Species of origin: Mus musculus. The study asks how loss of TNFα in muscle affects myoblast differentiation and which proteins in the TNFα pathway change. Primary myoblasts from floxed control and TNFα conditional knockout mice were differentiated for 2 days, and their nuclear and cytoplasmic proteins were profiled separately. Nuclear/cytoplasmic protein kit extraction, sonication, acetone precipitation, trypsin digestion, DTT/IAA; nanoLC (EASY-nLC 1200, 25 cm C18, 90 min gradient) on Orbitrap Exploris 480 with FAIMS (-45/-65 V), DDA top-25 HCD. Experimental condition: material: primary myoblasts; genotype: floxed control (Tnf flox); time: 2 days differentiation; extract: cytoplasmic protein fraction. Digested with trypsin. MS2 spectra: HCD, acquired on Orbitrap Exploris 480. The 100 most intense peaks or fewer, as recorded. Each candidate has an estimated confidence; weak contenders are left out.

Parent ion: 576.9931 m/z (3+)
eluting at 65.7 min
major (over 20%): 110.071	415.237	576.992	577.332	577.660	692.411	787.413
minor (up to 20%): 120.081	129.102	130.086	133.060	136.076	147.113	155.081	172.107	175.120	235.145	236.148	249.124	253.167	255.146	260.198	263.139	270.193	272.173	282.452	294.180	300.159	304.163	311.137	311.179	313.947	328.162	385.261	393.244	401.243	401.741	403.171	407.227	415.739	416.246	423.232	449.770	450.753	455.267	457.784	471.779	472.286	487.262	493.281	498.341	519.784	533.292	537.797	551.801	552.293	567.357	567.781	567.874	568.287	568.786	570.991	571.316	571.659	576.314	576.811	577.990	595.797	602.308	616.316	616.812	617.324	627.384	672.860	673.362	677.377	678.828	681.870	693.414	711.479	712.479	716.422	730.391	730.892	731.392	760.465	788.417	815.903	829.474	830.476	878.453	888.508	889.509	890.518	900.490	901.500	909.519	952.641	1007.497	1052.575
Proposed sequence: LRPPIDHLC(+57.02)ELLPR
Certainty: almost certain
PTMs: carbamidomethylation on C9; Monoisotopic mass: 1727.9505 Da; Precursor error: +4.0 ppm; Bonds covered: 10 of 13; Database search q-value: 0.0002
Fragment assignments:
110.07 → imm(H)
175.12 → y1
253.17 → b2-NH3
255.15 → y2-NH3
270.19 → b2
272.17 → y2
385.26 → y3
415.24 → b7(2+)
415.74 → b7(2+) iso1
450.75 → y7(2+)
471.78 → b8(2+)
487.26 → y12(3+)
498.34 → y4
551.80 → b9(2+)
568.29 → y9-NH3(2+)
568.79 → y9-NH3(2+) iso1
570.99 → p-H2O(3+)
571.32 → p-NH3(3+)
576.31 → internal PIDHL
576.99 → p(3+)
616.32 → b10(2+)
627.38 → y5
672.86 → b11(2+)
673.36 → b11(2+) iso1
681.87 → y11(2+)
692.41 → b6
693.41 → b6 iso1
730.39 → y12(2+)
730.89 → y12(2+) iso1
731.39 → y12(2+) iso2
787.41 → y6
788.42 → y6 iso1
829.47 → b7
830.48 → b7 iso1
900.49 → y7
901.50 → y7 iso1